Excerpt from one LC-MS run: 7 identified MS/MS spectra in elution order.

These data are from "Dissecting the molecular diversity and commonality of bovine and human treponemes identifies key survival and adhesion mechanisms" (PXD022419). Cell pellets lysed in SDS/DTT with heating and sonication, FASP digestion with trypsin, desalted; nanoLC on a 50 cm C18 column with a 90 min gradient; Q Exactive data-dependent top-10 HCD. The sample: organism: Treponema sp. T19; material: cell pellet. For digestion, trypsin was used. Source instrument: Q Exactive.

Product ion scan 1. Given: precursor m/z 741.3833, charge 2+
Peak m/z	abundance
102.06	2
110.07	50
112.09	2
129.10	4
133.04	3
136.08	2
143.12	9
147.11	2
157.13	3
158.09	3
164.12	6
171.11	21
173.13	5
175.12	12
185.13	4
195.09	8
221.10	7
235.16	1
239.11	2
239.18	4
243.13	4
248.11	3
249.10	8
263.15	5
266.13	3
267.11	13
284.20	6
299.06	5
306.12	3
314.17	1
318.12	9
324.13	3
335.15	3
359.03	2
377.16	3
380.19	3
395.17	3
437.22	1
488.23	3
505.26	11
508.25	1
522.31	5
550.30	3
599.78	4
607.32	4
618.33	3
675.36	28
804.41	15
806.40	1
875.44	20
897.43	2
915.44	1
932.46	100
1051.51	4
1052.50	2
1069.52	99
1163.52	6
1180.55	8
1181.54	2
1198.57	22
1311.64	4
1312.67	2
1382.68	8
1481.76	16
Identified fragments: y1 +R at 175.12, y2 +C[Carbamidomethyl] at 335.15, y4 +GL at 505.26, y5 +I at 618.33, y6 +G at 675.36, y7 +E at 804.41, y8 +A at 875.44, y9 +G at 932.46, y10 +H at 1069.52, y11 +E at 1198.57, y11++ at 599.78, y12 +I at 1311.64, y13 +A at 1382.68, b2 +VA at 171.11, b3 +I at 284.20, b5 +EH at 550.30, b6 +G at 607.32, y1-NH3 at 158.09, y2-NH3 at 318.12, y4-NH3 at 488.23, y9-NH3 at 915.44, y10-H2O at 1051.51, y10-NH3 at 1052.50, y11-H2O at 1180.55, y11-NH3 at 1181.54, a2 at 143.12, a5 at 522.31, parent at 1481.76, int(AI-CO) at 157.13, int(AI) at 185.13, int(HG) at 195.09, int(EH-CO) at 239.11, int(IE) at 243.13, int(EH-H2O) at 249.10, int(HGA) at 266.13, int(EH) at 267.11, int(EHG-H2O) at 306.12, int(AIE) at 314.17, int(EHG) at 324.13, int(IEH) at 380.19, int(EHGA) at 395.17, int(IEHG) at 437.22, E immonium at 102.06, H immonium at 110.07, R-NH3 immonium at 112.09, C(cam) immonium at 133.04
Top candidate: VAIEHGAEGIGLC[Carbamidomethyl]R, confident

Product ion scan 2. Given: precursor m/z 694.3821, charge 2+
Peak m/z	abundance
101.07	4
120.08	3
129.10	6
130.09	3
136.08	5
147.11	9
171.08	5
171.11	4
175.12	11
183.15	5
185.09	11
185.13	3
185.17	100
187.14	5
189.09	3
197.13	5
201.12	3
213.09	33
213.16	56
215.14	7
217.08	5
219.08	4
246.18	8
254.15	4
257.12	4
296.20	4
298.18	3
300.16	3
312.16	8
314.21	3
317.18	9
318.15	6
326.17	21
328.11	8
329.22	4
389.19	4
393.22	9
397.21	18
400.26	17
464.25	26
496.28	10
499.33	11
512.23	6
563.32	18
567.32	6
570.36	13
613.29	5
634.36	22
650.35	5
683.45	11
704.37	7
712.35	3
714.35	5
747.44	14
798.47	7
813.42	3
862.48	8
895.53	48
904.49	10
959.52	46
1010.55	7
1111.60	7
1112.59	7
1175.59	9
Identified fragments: y1 +K at 147.11, y2 +V at 246.18, y3 +M[Oxidation] at 393.22, y4 +A at 464.25, y5 +V at 563.32, y6 +A at 634.36, y7 +L at 747.44, y8 +D at 862.48, y9 +P at 959.52, y11 +TD at 1175.59, b2 +VL at 213.16, b3 +T at 314.21, y1-H2O at 129.10, y1-NH3 at 130.09, y3-CH4SO at 329.22, y4-CH4SO at 400.26, y5-CH4SO at 499.33, y6-CH4SO at 570.36, y7-CH4SO at 683.45, y9-CH4SO at 895.53, y10-CH4SO at 1010.55, y11-CH4SO at 1111.60, b3-H2O at 296.20, a2 at 185.17, int(AV) at 171.11, int(DP-CO) at 185.09, int(LA) at 185.13, int(LT-CO) at 187.14, int(TD-CO) at 189.09, int(LT-H2O) at 197.13, int(DP) at 213.09, int(LT) at 215.14, int(TD) at 217.08, int(AM[Oxidation]) at 219.08, int(DLA) at 300.16, int(VAM[Oxidation]) at 318.15, int(PDL) at 326.17, int(DPD) at 328.11, int(AVAM[Oxidation]) at 389.19, int(PDLA) at 397.21, int(PDLAV) at 496.28, int(PDLAVA) at 567.32
Top candidate: VLTDPDLAVAM[Oxidation]VK, confident

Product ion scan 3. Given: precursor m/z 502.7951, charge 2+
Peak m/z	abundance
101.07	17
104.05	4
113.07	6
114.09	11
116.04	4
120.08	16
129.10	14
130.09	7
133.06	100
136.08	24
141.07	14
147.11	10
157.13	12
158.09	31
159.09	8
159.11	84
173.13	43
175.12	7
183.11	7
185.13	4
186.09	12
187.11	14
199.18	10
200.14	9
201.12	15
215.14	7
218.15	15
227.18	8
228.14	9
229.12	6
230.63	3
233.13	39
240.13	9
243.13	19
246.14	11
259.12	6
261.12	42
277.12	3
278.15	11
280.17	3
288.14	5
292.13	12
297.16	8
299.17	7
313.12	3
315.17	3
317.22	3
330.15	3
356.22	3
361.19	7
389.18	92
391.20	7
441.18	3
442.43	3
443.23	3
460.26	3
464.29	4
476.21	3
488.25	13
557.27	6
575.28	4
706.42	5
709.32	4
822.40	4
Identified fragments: y1 +K at 147.11, y2 +A at 218.15, y3 +V at 317.22, y4 +F at 464.29, y6 +IE at 706.42, b2 +NA at 186.09, b3 +I at 299.17, y1-H2O at 129.10, y1-NH3 at 130.09, y2-H2O at 200.14, y2-NH3 at 201.12, a2 at 158.09, F immonium at 120.08
Top candidate: NAIIEFVAK, fairly confident

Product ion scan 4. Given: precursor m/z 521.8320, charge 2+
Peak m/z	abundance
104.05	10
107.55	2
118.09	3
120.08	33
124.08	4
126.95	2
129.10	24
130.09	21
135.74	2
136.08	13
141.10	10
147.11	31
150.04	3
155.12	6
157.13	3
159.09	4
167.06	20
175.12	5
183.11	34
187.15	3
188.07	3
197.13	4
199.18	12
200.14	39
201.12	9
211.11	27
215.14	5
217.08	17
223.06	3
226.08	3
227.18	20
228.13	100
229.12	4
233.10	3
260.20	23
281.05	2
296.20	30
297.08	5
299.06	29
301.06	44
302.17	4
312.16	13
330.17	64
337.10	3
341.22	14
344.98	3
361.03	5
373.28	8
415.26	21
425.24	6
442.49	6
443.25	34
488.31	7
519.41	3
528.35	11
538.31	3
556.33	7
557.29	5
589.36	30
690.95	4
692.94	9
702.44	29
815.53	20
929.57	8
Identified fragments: y1 +K at 147.11, y2 +I at 260.20, y3 +I at 373.28, y4 +D at 488.31, y5 +T at 589.36, y6 +L at 702.44, y7 +I at 815.53, y8 +N at 929.57, b2 +IN at 228.13, b3 +I at 341.22, y1-H2O at 129.10, y1-NH3 at 130.09, b2-NH3 at 211.11, a2 at 200.14, int(LTD-H2O) at 312.16, int(LTD) at 330.17, int(ILTD) at 443.25
Top candidate: INILTDIIK, confident

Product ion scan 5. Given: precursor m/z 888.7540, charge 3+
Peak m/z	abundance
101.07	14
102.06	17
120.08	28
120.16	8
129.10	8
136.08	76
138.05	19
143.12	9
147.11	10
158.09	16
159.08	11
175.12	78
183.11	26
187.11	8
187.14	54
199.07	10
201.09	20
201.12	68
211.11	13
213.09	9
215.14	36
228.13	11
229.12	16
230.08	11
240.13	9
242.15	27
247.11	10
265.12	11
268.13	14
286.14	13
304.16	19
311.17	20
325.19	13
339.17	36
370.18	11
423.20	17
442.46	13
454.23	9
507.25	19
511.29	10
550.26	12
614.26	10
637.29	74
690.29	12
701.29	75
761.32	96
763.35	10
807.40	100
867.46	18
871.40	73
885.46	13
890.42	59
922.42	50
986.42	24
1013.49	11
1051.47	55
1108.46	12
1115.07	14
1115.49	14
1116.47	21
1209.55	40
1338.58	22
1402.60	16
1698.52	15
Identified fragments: y1 +R at 175.12, y2 +E at 304.16, y4 +YM[Oxidation] at 614.26, y5 +S at 701.29, y7 +GL at 871.40, y8 +D at 986.42, y9 +E at 1115.49, y12 +ESA at 1402.60, b2 +EV at 229.12, b3 +G at 286.14, b9 at 885.46, y1-NH3 at 158.09, y4-CH4SO at 550.26, y5-CH4SO at 637.29, y7-CH4SO at 807.40, y8-CH4SO at 922.42, y9-CH4SO at 1051.47, y12-CH4SO at 1338.58, y22-H2O++ at 1209.55, b2-H2O at 211.11, b3-H2O at 268.13, b4-H2O at 339.17, b9-H2O at 867.46, a1 at 102.06, a2 at 201.12, int(VGA) at 228.13, Q immonium at 101.07, Y immonium at 136.08
Top candidate: EVGASVQTIYTIESAEDGLSYM[Oxidation]ER, fairly confident

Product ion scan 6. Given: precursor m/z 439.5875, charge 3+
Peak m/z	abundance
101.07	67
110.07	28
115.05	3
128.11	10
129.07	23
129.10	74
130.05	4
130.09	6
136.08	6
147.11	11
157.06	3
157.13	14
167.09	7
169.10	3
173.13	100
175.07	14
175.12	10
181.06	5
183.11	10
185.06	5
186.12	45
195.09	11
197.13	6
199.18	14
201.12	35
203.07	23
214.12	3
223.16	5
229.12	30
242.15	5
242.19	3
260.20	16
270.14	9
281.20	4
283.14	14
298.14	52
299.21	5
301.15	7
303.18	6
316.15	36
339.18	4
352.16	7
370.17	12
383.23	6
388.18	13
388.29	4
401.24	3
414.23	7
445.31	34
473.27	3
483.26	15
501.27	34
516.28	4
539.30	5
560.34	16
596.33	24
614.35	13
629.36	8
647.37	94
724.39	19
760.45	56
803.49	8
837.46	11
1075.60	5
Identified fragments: y1 +K at 147.11, y2 +L at 260.20, y3 +K at 388.29, y4 +G at 445.31, y4++ at 223.16, y5 +D at 560.34, y6 +S at 647.37, y7 +I at 760.45, y10 +DSL at 1075.60, b2 +GA at 129.07, b3 +I at 242.15, y1-H2O at 129.10, y1-NH3 at 130.09, y2-H2O at 242.19, y6-H2O at 629.36, a2 at 101.07, int(IDS-H2O) at 298.14, int(GKL) at 299.21, int(DGK) at 301.15, int(IDS) at 316.15, int(SDGK) at 388.18, int(SLIS) at 401.24, int(DGKL) at 414.23
Top candidate: GAIDSLISDGKLK, confident

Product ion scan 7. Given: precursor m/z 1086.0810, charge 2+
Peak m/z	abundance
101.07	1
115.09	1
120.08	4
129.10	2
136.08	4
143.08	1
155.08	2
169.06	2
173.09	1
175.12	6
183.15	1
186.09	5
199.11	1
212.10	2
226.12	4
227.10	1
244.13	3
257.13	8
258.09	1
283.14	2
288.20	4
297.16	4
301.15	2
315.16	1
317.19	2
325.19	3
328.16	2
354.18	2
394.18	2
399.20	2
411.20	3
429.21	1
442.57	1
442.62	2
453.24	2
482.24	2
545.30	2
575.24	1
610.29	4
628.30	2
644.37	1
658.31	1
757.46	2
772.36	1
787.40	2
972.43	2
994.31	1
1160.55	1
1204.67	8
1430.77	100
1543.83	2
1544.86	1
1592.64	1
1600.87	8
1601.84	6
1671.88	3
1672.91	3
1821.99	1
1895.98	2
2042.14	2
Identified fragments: y1 +R at 175.12, y2 +L at 288.20, y4 +QE at 545.30, y5 +V at 644.37, y6 +L at 757.46, y10 at 1204.67, y12 +PE at 1430.77, y13 +I at 1543.83, y14 +G at 1600.87, b2 +GQ at 186.09, b3 +A at 257.13, b4 +A at 328.16, b5 +T at 429.21, b8 +AAG at 628.30, b2-NH3 at 169.06, b5-H2O at 411.20, b6-H2O at 482.24, b8-H2O at 610.29, int(AA-CO) at 115.09, int(AA) at 143.08, int(AT-H2O) at 155.08, int(AT) at 173.09, int(PE-CO) at 199.11, int(AAT-H2O) at 226.12, int(PE) at 227.10, int(AAT) at 244.13, int(TAAG) at 301.15, Q immonium at 101.07, F immonium at 120.08
Top candidate: GQAATAAGIPESFNVLVQELR, confident